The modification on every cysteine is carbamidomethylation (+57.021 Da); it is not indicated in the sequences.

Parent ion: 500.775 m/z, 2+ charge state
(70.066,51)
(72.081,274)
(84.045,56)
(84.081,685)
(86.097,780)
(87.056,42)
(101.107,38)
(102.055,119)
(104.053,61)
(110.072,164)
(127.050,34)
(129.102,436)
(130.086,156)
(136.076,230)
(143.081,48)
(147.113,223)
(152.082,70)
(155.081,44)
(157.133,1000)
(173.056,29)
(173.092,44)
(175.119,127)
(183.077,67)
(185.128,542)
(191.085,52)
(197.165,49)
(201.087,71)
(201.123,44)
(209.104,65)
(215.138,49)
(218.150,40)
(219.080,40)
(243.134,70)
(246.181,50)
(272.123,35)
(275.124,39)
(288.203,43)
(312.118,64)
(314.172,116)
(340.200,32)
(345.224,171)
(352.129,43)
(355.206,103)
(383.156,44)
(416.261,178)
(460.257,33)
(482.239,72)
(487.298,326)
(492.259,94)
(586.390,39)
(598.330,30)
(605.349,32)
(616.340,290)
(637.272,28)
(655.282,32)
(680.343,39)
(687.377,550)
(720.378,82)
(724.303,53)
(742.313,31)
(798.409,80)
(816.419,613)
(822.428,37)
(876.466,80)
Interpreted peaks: 84.045 (imm E-H2O); 86.097 (imm L/I); 102.055 (imm E); 143.081 (int AA); 157.133 (a2); 173.092 (int EA-CO); 175.119 (y1); 183.077 (int EA-H2O); 185.128 (b2); 201.087 (int EA); 215.138 (int LE-CO); 243.134 (int LE); 272.123 (int AEA); 288.203 (y2); 314.172 (b3); 345.224 (y3); 416.261 (y4); 487.298 (y5); 492.259 (parent-NH3++); 598.330 (y6-H2O); 616.340 (y6); 687.377 (y7); 798.409 (y8-H2O); 816.419 (y8)
Sequence: ALEAEAAGLR (prob. 0.99)
Modified residues: none; Elemental formula: C42H73N13O15; Matched intensity: 59%; Backbone bonds with an ion: 8 of 9; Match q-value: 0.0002; From protein: Myosin-14 (Myh14, Q6URW6)

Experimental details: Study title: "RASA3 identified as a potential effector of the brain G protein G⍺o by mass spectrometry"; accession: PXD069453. The sample under study is from Mus musculus. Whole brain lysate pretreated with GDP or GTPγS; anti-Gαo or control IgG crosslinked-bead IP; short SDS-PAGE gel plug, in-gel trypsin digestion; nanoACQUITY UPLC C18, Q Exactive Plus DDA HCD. Sample conditions: material: whole brain lysate immunoprecipitate; treatment: anti-Gαo IP, GDP; dose: 100 µM nucleotide; extract: gel plug in-gel tryptic digest. The protease used was trypsin. The instrument in this experiment was Q Exactive Plus.